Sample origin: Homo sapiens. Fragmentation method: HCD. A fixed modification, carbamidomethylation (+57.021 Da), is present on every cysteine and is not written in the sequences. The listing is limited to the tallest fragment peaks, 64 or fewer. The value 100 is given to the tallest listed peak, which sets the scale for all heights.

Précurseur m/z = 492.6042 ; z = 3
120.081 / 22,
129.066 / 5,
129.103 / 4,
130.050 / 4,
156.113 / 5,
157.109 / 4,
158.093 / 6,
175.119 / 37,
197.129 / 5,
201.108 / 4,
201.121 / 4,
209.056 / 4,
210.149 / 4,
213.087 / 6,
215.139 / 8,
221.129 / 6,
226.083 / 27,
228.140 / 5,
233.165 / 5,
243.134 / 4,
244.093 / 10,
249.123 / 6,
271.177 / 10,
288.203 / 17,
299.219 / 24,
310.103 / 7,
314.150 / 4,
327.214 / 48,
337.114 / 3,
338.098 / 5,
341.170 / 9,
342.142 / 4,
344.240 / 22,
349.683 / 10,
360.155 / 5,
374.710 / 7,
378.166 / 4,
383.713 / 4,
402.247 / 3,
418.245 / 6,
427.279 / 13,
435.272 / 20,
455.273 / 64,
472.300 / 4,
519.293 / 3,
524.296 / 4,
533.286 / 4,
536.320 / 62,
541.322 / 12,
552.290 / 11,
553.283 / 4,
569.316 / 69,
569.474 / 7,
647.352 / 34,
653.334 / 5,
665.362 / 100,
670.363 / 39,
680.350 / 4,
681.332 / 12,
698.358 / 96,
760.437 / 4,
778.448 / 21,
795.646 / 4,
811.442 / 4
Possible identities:
* RGIQNEIETFLR: 99%
Formula: C64H106N20O20 | Calculated monoisotopic mass: 1474.7892 Da | Precursor mass error: +1.0 ppm | Intensity explained: 86% | Backbone bonds with an ion: 9 of 11 | Protein match: Purine nucleoside phosphorylase LACC1 (LACC1, Q8IV20) | Protein positions: 158-169 | Observed mass: 1474.791 Da | Residues whose order the peaks leave open: R1-I3
Peak annotations: 175.119 = y1 +R, 288.203 = y2 +L, 435.272 = y3 +F, 536.320 = y4 +T, 665.362 = y5 +E, 778.448 = y6 +I, 327.214 = b3 +RGI, 455.273 = b4 +Q, 228.140 = b4²⁺, 569.316 = b5 +N, 698.358 = b6 +E, 349.683 = b6²⁺, 811.442 = b7 +I, 157.109 = y1-H2O, 158.093 = y1-NH3, 271.177 = y2-NH3, 418.245 = y3-NH3, 519.293 = y4-NH3, 647.352 = y5-H2O, 760.437 = y6-H2O, 552.290 = b5-NH3, 680.350 = b6-H2O, 681.332 = b6-NH3, 341.170 = b6-NH3²⁺, 299.219 = a3, 427.279 = a4, 541.322 = a5, 670.363 = a6, 215.139 = EI-CO internal, 221.129 = TF-CO internal, 226.083 = NE-H2O internal, 243.134 = EI internal, 244.093 = NE internal, 249.123 = TF internal, 360.155 = ETF-H2O internal, 378.166 = ETF internal, 120.081 = imm F